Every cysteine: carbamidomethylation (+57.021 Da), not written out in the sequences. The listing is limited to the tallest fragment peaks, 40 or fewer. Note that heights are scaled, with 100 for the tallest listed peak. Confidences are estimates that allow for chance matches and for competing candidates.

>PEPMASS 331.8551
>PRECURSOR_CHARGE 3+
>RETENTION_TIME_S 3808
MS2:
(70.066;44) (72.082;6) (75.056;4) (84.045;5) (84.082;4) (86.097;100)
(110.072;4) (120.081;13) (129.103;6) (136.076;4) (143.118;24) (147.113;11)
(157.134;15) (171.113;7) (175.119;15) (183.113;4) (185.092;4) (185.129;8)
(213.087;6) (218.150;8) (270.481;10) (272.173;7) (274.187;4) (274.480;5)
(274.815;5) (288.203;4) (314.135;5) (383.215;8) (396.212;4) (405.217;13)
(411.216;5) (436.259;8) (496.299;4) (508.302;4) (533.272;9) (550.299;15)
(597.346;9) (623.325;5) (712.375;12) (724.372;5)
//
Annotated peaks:
175.119 → y1
383.215 → y3
496.299 → y4
597.346 → y5
712.375 → y6
405.217 → y7++
270.481 → y7+++
185.129 → b2
396.212 → y7-H2O++
157.134 → a2
185.092 → PD-CO internal
213.087 → PD internal
314.135 → PDT internal
70.066 → Imm-P
86.097 → Imm-L/I
110.072 → Imm-H
Proposed peptides: {"IAPDTLAHR": "99%"}
PTMs: none
Molecular formula: C43H72N14O13
Theoretical neutral mass: 992.5403 Da
Intensity explained: 60%

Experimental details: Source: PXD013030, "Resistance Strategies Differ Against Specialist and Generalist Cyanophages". Conditions of this sample: organism: Synechococcus; treatment: cyanophage infection. Protein digestion was performed with trypsin. Instrument = Q Exactive; fragmentation = HCD.